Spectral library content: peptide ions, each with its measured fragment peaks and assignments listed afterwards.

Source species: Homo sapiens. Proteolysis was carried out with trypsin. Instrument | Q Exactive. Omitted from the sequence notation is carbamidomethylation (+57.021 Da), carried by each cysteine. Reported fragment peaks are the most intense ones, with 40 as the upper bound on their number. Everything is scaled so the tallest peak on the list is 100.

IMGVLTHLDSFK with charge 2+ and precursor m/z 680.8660
104.05, 3 [imm. M];
110.07, 4 [imm. H];
120.08, 5 [imm. F];
129.10, 5 [y1-H2O];
130.09, 3 [y1-NH3];
136.08, 4;
147.11, 3 [y1];
159.09, 2;
161.09, 2;
169.13, 7;
171.15, 4;
175.12, 3;
183.15, 1;
189.09, 2;
199.14, 2;
199.18, 1;
201.12, 1;
217.14, 8 [a2];
234.15, 1;
245.13, 3 [b2];
290.13, 1;
302.15, 4 [b3];
350.00, 5;
351.98, 100;
385.26, 1;
393.22, 2;
394.98, 6;
401.22, 1 [b4];
435.26, 1;
558.80, 2 [y10^2];
609.32, 1 [y5];
624.33, 1 [y11^2];
746.38, 2 [y6];
821.41, 3;
847.43, 3 [y7];
886.89, 1;
960.50, 3 [y8];
979.51, 2;
1042.46, 1;
1116.61, 8 [y10]
Estimated confidence: 99%

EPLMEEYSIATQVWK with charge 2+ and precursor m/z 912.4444
110.07, 12;
120.08, 15;
129.10, 18 [y1-H2O];
136.08, 41 [imm. Y];
147.11, 18 [y1];
159.09, 11 [imm. W];
175.12, 14;
199.11, 13 [a2];
210.02, 12;
217.14, 14;
261.09, 33 [internal-ME];
294.18, 87;
322.18, 19 [b3-H2O];
333.19, 79 [y2];
374.18, 14;
377.22, 100;
390.13, 22 [internal-MEE];
432.26, 15 [y3];
453.22, 50 [b4-H2O];
582.25, 16 [b5-H2O];
600.26, 13 [b5];
628.34, 13;
661.36, 37 [y5];
732.41, 75 [y6];
932.51, 56 [y8];
1095.57, 41 [y9];
1224.62, 52 [y10];
1353.65, 16 [y11]
Estimated confidence: 99%

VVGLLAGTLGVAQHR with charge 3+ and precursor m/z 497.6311
101.07, 11 [imm. Q];
110.07, 13 [imm. H];
120.08, 44;
127.05, 5;
129.10, 43;
130.09, 16;
136.08, 14;
143.12, 38 [internal-GL-CO];
147.11, 27;
171.11, 27 [internal-GL];
171.15, 100 [a2];
173.13, 4;
175.12, 20 [y1];
183.15, 17;
185.13, 9 [internal-LA];
187.14, 15;
199.14, 29 [b2];
199.18, 5;
211.14, 23;
256.16, 15 [b3];
278.15, 22;
284.20, 19 [internal-GLL];
312.18, 5 [y2];
342.18, 5;
391.23, 9;
411.70, 11;
488.29, 35;
489.20, 5;
505.28, 12 [y10^2];
511.27, 21 [y4];
601.37, 13;
610.34, 10 [y5];
667.36, 51 [y6];
677.35, 9;
780.45, 23 [y7];
781.44, 9;
824.41, 5;
881.48, 15 [y8];
938.52, 25 [y9];
1009.55, 23 [y10]
Estimated confidence: 99%

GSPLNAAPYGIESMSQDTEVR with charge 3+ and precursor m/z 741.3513
102.06, 8 [imm. E];
104.05, 26 [imm. M];
120.08, 16;
136.08, 28 [imm. Y];
143.08, 7 [internal-AA];
143.12, 7;
159.09, 14;
175.12, 34 [y1];
183.15, 8 [internal-PL-CO];
210.02, 23;
211.15, 7 [internal-PL];
212.04, 7;
233.13, 8;
274.19, 31 [y2];
299.06, 24;
318.14, 18 [internal-PYG];
325.19, 28 [internal-PLN];
359.03, 15;
396.22, 7 [internal-PLNA];
403.23, 23 [y3];
431.23, 7 [internal-PYGI];
452.22, 8 [b5-NH3];
467.26, 8 [internal-PLNAA];
504.28, 25 [y4];
523.25, 6 [b6-NH3];
540.27, 15 [b6];
560.27, 13 [internal-PYGIE];
594.29, 20 [b7-NH3];
611.31, 16 [b7];
619.31, 37 [y5];
631.31, 6;
747.37, 31 [y6];
806.37, 8 [y14^2];
816.38, 7 [y7-H2O];
834.40, 100 [y7];
928.44, 14 [b10];
965.43, 23 [y8];
1052.47, 48 [y9];
1053.46, 19;
1181.51, 35 [y10]
Estimated confidence: 99%